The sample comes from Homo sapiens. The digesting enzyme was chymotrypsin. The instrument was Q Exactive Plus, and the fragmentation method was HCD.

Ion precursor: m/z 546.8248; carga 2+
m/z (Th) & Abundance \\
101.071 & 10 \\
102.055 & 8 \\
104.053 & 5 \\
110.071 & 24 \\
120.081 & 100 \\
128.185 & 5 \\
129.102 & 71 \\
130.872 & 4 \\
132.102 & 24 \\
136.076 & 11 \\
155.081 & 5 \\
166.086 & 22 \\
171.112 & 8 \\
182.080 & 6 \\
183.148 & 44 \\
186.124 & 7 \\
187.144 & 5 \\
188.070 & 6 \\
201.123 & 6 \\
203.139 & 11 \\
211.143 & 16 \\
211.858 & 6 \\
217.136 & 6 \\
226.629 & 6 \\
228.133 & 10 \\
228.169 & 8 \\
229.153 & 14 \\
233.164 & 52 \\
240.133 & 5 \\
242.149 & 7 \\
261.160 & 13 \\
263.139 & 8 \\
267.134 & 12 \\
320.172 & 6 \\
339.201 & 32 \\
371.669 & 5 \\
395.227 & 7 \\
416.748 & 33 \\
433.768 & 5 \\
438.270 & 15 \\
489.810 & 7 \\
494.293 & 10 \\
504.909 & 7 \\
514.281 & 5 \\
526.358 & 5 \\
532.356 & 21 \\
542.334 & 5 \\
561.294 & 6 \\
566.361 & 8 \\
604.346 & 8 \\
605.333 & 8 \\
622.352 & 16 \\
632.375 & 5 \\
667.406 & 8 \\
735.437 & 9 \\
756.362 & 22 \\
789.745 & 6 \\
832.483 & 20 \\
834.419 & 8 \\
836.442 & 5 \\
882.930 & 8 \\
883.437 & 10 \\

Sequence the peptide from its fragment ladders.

Precursor at m/z 546.8248 and 2+, hence neutral mass 1091.635 Da.

From a start of water plus a proton (19.018), the y ions read from the C-terminal end:
y1 166.086: +147.068 = F
y2 267.134: +101.048 = T
y3 395.227: +128.093 = K
y4 494.293: +99.066 = V
y5 622.352: +128.059 = Q
y6 735.437: +113.085 = L/I
y7 832.483: +97.046 = P
Last y ion to MH+: 260.16 = a gap (could be F + L/I, in either order)

These singly charged ions give only part of the sequence: [gap 260.16]PLQVKTF. I and L are not distinguished.

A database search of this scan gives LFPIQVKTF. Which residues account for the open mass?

260.16 Da is LF, whose residues add up to 260.152.
Its calculated mass is 1091.638 Da, and the precursor gives 1091.635.

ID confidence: 0.99
Peaks accounted for: y1+ = 166.086; y2+ = 267.134; y3+ = 395.227; y4+ = 494.293; y5+ = 622.352; y6+ = 735.437; y7+ = 832.483; y7++ = 416.748; b2+ = 261.160; y5-H2O+ = 604.346; a2+ = 233.164; int. PIQ = 339.201; int. PIQV = 438.270; int. PIQVK = 566.361; int. PIQVKT = 667.406; Q immonium = 101.071; F immonium = 120.081